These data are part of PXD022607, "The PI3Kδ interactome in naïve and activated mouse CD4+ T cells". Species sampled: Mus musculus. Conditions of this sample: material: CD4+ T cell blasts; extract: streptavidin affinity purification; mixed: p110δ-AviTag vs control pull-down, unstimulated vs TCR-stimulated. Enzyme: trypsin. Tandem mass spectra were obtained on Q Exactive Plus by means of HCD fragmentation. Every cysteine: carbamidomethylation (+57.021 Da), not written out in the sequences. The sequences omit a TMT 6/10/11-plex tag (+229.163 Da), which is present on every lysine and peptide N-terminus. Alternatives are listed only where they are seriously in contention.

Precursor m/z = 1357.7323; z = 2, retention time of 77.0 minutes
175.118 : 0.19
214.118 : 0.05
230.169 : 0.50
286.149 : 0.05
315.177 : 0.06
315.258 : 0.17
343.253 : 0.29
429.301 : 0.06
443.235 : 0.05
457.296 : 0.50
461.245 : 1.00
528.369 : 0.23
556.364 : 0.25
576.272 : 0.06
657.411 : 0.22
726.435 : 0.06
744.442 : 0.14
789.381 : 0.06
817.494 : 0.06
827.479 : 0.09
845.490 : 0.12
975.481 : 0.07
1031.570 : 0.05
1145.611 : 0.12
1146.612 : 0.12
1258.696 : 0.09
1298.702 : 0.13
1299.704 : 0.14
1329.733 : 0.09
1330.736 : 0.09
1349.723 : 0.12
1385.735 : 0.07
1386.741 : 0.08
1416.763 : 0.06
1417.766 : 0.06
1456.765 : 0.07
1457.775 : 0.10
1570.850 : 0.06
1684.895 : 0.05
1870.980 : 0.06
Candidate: LNVTSTWNLASPLLSVNVDGTQR [confident, 99%]
Modifications: only the fixed ones
Theoretical neutral mass: 2713.4602 Da
Precursor mass error: -3.7 ppm
Share of listed intensity explained: 94%
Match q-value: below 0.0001
Protein: Propionyl-CoA carboxylase alpha chain, mitochondrial (Pcca, Q91ZA3)
Taxon: Mus musculus
Precursor neutral mass: 2713.450 Da
Order not shown by the fragments: P12-L14, S15-V16, N17-V18, G20-Q22
Peak identities:
461.245,y4
457.296,b2
230.169,tag ion
343.253,b1
556.364,b3
528.369,a3
657.411,b4
175.118,y1
315.258,a1
1299.704,y12 isotope
744.442,b5
1298.702,y12
1146.612,b8 isotope
1145.611,b8
845.490,b6
1457.775,y14 isotope
827.479,b6-H2O
1330.736,b10 isotope
1258.696,b9
1329.733,b10
1386.741,y13 isotope
975.481,y9
1385.735,y13
1456.765,y14
1417.766,b11 isotope
429.301,a2
576.272,y5
789.381,y7
1416.763,b11
817.494,a6
726.435,b5-H2O
443.235,y4-H2O
1031.570,b7
214.118,NV internal
286.149,y2-NH3